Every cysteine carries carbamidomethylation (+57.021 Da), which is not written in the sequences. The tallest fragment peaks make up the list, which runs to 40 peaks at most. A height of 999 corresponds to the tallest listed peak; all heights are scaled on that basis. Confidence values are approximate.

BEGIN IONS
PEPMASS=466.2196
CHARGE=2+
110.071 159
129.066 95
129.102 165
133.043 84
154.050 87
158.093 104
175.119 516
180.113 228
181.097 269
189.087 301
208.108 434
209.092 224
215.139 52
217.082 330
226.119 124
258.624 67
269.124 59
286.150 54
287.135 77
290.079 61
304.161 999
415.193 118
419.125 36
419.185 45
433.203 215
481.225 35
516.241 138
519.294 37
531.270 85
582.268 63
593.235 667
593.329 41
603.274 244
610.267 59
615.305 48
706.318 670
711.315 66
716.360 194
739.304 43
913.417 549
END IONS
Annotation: 304.16 -> y2, 706.32 -> y5, 593.24 -> y4, 175.12 -> y1, 208.11 -> b2-18, 209.09 -> b2-17, 433.20 -> y3, 226.12 -> b2, 415.19 -> y3-18, 158.09 -> y1-17, 133.04 -> C(cam) immonium, 287.14 -> y2-17, 290.08 -> int CE, 610.27 -> b5-18, 286.15 -> y2-18, 739.30 -> b6-18, 419.13 -> int CEE, 481.23 -> b4-18
Proposed peptide: QPLCEER, 0.99
Modified residues: only the fixed ones | Share of listed intensity explained: 58% | Bonds covered: 5 of 6 | Neutral mass: 930.425 Da | Stretches of unproven order: Q1-P2

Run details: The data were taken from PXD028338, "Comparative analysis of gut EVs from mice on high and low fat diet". Sample: Mus musculus. Protease: trypsin. For these measurements the instrument was Q Exactive HF.